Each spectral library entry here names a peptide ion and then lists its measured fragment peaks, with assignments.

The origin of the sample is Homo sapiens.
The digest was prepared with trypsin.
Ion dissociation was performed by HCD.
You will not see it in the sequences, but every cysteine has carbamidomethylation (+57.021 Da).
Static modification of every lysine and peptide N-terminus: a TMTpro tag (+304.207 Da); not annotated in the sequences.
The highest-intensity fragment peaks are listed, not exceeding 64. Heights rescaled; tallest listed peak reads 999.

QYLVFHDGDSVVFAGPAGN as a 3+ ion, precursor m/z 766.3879
1) peak 110.071 / 510 H immonium
2) peak 120.080 / 671 F immonium
3) peak 136.075 / 54 Y immonium
4) peak 141.102 / 250 int. PA-CO
5) peak 155.081 / 352 int. GP
6) peak 169.097 / 273 int. PA
7) peak 173.055 / 211 y2-NH3
8) peak 175.118 / 48
9) peak 190.082 / 154 y2
10) peak 198.123 / 53
11) peak 208.107 / 61
12) peak 212.102 / 53
13) peak 219.112 / 62 int. FA
14) peak 226.118 / 447 int. AGP
15) peak 230.170 / 76
16) peak 253.092 / 86 int. HD
17) peak 261.118 / 67 y3
18) peak 269.160 / 53
19) peak 283.139 / 138 int. GPAG
20) peak 285.134 / 64 int. FH
21) peak 297.155 / 61 int. AGPA
22) peak 305.215 / 71 whole tag
23) peak 341.144 / 129 y4-NH3
24) peak 354.176 / 49
25) peak 358.171 / 405 y4
26) peak 376.251 / 64
27) peak 398.165 / 78 y5-NH3
28) peak 400.160 / 54 int. FHD
29) peak 415.192 / 309 y5
30) peak 425.140 / 89 int. HDGD
31) peak 433.273 / 144 b1
32) peak 451.320 / 164
33) peak 486.229 / 60 y6
34) peak 494.162 / 62
35) peak 532.812 / 65
36) peak 546.811 / 175 b6++
37) peak 566.347 / 50
38) peak 568.337 / 55 a2
39) peak 572.208 / 73
40) peak 593.229 / 58
41) peak 596.336 / 211 b2
42) peak 604.324 / 421 b7++
43) peak 632.834 / 146 b8++
44) peak 681.354 / 57
45) peak 681.425 / 54 a3
46) peak 690.347 / 812 b9++
47) peak 709.419 / 448 b3
48) peak 715.856 / 47
49) peak 719.866 / 178
50) peak 724.858 / 999 b10-H2O++
51) peak 733.863 / 811 b10++
52) peak 734.954 / 225
53) peak 760.393 / 188
54) peak 769.399 / 332
55) peak 774.391 / 852 b11-H2O++
56) peak 783.397 / 391 b11++
57) peak 790.479 / 62 b4-H2O
58) peak 808.487 / 682 b4
59) peak 818.935 / 89
60) peak 832.932 / 420 b12++
61) peak 906.463 / 71 b13++
62) peak 927.561 / 55 a5
63) peak 955.556 / 534 b5
64) peak 1307.767 / 59
Estimated probability: 0.99

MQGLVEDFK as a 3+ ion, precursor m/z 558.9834
1) peak 110.071 / 84
2) peak 120.081 / 415 F immonium
3) peak 136.075 / 45
4) peak 143.118 / 33
5) peak 155.081 / 17
6) peak 159.092 / 30
7) peak 175.118 / 32
8) peak 181.061 / 17
9) peak 185.164 / 17
10) peak 199.071 / 23
11) peak 201.123 / 62 int. VE-CO
12) peak 217.082 / 12 int. ED-CO
13) peak 227.066 / 34 int. ED-H2O
14) peak 227.747 / 11
15) peak 229.118 / 73 int. VE
16) peak 230.171 / 20
17) peak 232.177 / 23
18) peak 233.181 / 58
19) peak 235.107 / 68
20) peak 245.076 / 50 int. ED
21) peak 268.664 / 20
22) peak 275.139 / 11
23) peak 282.661 / 67
24) peak 299.698 / 39 y2++
25) peak 305.215 / 85 whole tag
26) peak 311.172 / 83
27) peak 323.225 / 20
28) peak 344.144 / 41 int. VED
29) peak 348.257 / 12
30) peak 388.289 / 50
31) peak 408.261 / 30 a1
32) peak 418.300 / 24
33) peak 436.256 / 196 b1
34) peak 450.318 / 24
35) peak 451.321 / 567 y1
36) peak 453.286 / 38
37) peak 461.306 / 14
38) peak 536.319 / 19 a2
39) peak 564.315 / 152 b2
40) peak 564.399 / 33
41) peak 593.340 / 26 a3
42) peak 598.389 / 290 y2
43) peak 604.310 / 13 b3-NH3
44) peak 608.377 / 11
45) peak 614.363 / 14
46) peak 620.332 / 37
47) peak 621.336 / 999 b3
48) peak 635.439 / 11
49) peak 680.432 / 10
50) peak 695.404 / 20 y3-H2O
51) peak 706.425 / 251 a4
52) peak 713.416 / 218 y3
53) peak 717.393 / 20 b4-NH3
54) peak 733.420 / 13
55) peak 734.419 / 627 b4
56) peak 802.424 / 12
57) peak 805.491 / 16 a5
58) peak 824.447 / 60 y4-H2O
59) peak 833.488 / 89 b5
60) peak 842.458 / 134 y4
61) peak 941.528 / 28 y5
62) peak 962.532 / 15 b6
63) peak 1077.559 / 28 b7
64) peak 1364.766 / 11
Estimated probability: 0.99

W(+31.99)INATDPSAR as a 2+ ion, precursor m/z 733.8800
1) peak 112.087 / 12 R-NH3 immonium
2) peak 158.092 / 22 y1-NH3
3) peak 175.118 / 119 y1
4) peak 185.092 / 18 int. PS
5) peak 229.129 / 22 y2-NH3
6) peak 230.171 / 24
7) peak 232.178 / 10
8) peak 233.181 / 18
9) peak 238.118 / 15 int. PSA-H2O
10) peak 246.156 / 18 y2
11) peak 256.128 / 13 int. PSA
12) peak 273.155 / 14
13) peak 305.215 / 33 whole tag
14) peak 316.161 / 20 y3-NH3
15) peak 346.241 / 19
16) peak 370.208 / 15
17) peak 390.231 / 147
18) peak 400.229 / 12
19) peak 412.229 / 35 y4-H2O
20) peak 413.213 / 87 y4-NH3
21) peak 430.239 / 999 y4
22) peak 451.321 / 13
23) peak 473.304 / 12
24) peak 505.273 / 29
25) peak 523.284 / 36 b1
26) peak 560.336 / 15
27) peak 617.358 / 11
28) peak 629.356 / 16
29) peak 636.366 / 14 b2
30) peak 647.369 / 33
31) peak 667.354 / 56
32) peak 688.395 / 12
33) peak 706.402 / 33
34) peak 716.388 / 18
35) peak 717.350 / 10 y7
36) peak 724.875 / 14 p-H2O++
37) peak 750.411 / 23 b3
38) peak 821.446 / 13 b4
39) peak 831.393 / 18 y8
40) peak 904.469 / 77
41) peak 927.453 / 13 y9-NH3
42) peak 944.476 / 418 y9
43) peak 1019.510 / 28 b6-H2O
44) peak 1037.521 / 71 b6
45) peak 1145.516 / 21
46) peak 1155.547 / 10
47) peak 1172.564 / 21
48) peak 1173.561 / 32
49) peak 1176.576 / 11
50) peak 1177.579 / 12
51) peak 1178.578 / 16
52) peak 1288.597 / 22
53) peak 1292.595 / 10
54) peak 1293.595 / 11
55) peak 1304.609 / 13
56) peak 1305.608 / 45
57) peak 1306.605 / 52
58) peak 1309.611 / 23
59) peak 1310.613 / 32
60) peak 1311.615 / 36
Estimated probability: 0.90

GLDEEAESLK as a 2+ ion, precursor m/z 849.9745
1) peak 110.072 / 42
2) peak 159.092 / 57
3) peak 230.171 / 175
4) peak 232.178 / 49
5) peak 233.181 / 86
6) peak 305.215 / 148 whole tag
7) peak 323.227 / 39
8) peak 362.238 / 42 b1
9) peak 387.237 / 44
10) peak 388.289 / 61
11) peak 391.246 / 27
12) peak 392.251 / 28
13) peak 418.300 / 39
14) peak 420.243 / 355
15) peak 451.322 / 292 y1
16) peak 475.322 / 39 b2
17) peak 505.333 / 48
18) peak 533.327 / 146
19) peak 547.372 / 25
20) peak 548.374 / 999
21) peak 564.406 / 64 y2
22) peak 590.349 / 114 b3
23) peak 619.411 / 206
24) peak 620.359 / 86
25) peak 651.437 / 90 y3
26) peak 706.407 / 29
27) peak 719.392 / 55 b4
28) peak 734.402 / 154
29) peak 759.431 / 25
30) peak 780.482 / 46 y4
31) peak 803.424 / 73
32) peak 805.488 / 51
33) peak 841.459 / 37 p-NH3++
34) peak 866.438 / 142
35) peak 877.482 / 31
36) peak 894.432 / 281
37) peak 919.470 / 57 b6
38) peak 965.522 / 35
39) peak 989.504 / 68
40) peak 1022.486 / 38
41) peak 1035.489 / 25
42) peak 1048.513 / 102 b7
43) peak 1052.516 / 175
44) peak 1060.540 / 36
45) peak 1080.510 / 196
46) peak 1109.606 / 48 y7
47) peak 1117.535 / 37 b8-H2O
48) peak 1123.551 / 45
49) peak 1135.540 / 71 b8
50) peak 1151.548 / 283
51) peak 1166.597 / 29
52) peak 1230.615 / 25 b9-H2O
53) peak 1248.631 / 39 b9
54) peak 1394.726 / 38
55) peak 1520.786 / 39
56) peak 1521.764 / 28
57) peak 1525.782 / 30
58) peak 1526.804 / 26
59) peak 1536.811 / 40
60) peak 1537.795 / 171
61) peak 1538.795 / 214
62) peak 1541.802 / 96
63) peak 1542.808 / 126
64) peak 1543.812 / 140
Estimated probability: 0.99

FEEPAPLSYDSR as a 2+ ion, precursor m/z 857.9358
1) peak 112.087 / 38 R-NH3 immonium
2) peak 136.075 / 73 Y immonium
3) peak 158.092 / 70 y1-NH3
4) peak 175.119 / 153 y1
5) peak 183.149 / 51 int. PL-CO
6) peak 211.144 / 37 int. PL
7) peak 230.172 / 69
8) peak 233.182 / 65
9) peak 245.124 / 70 y2-NH3
10) peak 262.151 / 999 y2
11) peak 279.134 / 358
12) peak 280.165 / 36 int. PLS-H2O
13) peak 298.176 / 49 int. PLS
14) peak 305.215 / 97 whole tag
15) peak 360.150 / 35 y3-NH3
16) peak 376.253 / 91
17) peak 377.178 / 40 y3
18) peak 424.289 / 85 a1
19) peak 451.320 / 56
20) peak 452.284 / 141 b1
21) peak 489.336 / 132
22) peak 553.331 / 50 a2
23) peak 576.266 / 81 int. PLSYD
24) peak 581.326 / 176 b2
25) peak 602.420 / 128
26) peak 606.298 / 116
27) peak 627.272 / 46 y5
28) peak 682.375 / 72 a3
29) peak 710.369 / 282 b3
30) peak 731.462 / 146
31) peak 777.370 / 38
32) peak 778.344 / 135
33) peak 779.335 / 34
34) peak 807.424 / 50 b4
35) peak 818.495 / 48
36) peak 820.385 / 64 y7-NH3
37) peak 837.408 / 113 y7
38) peak 850.467 / 55 a5
39) peak 878.458 / 249 b5
40) peak 893.369 / 38
41) peak 908.444 / 34 y8
42) peak 946.557 / 36
43) peak 947.556 / 39
44) peak 987.487 / 32 y9-H2O
45) peak 988.473 / 54 y9-NH3
46) peak 1005.497 / 542 y9
47) peak 1088.595 / 31 b7
48) peak 1116.526 / 41 y10-H2O
49) peak 1134.538 / 133 y10
50) peak 1263.581 / 95 y11
51) peak 1410.643 / 47
52) peak 1453.707 / 35 b10
53) peak 1483.680 / 37
54) peak 1485.684 / 33
55) peak 1535.705 / 38
56) peak 1536.697 / 119
57) peak 1537.695 / 123
58) peak 1540.713 / 42
59) peak 1541.715 / 66
60) peak 1552.720 / 130
61) peak 1553.719 / 397
62) peak 1554.719 / 531
63) peak 1558.730 / 216
64) peak 1559.734 / 244
Estimated probability: 0.99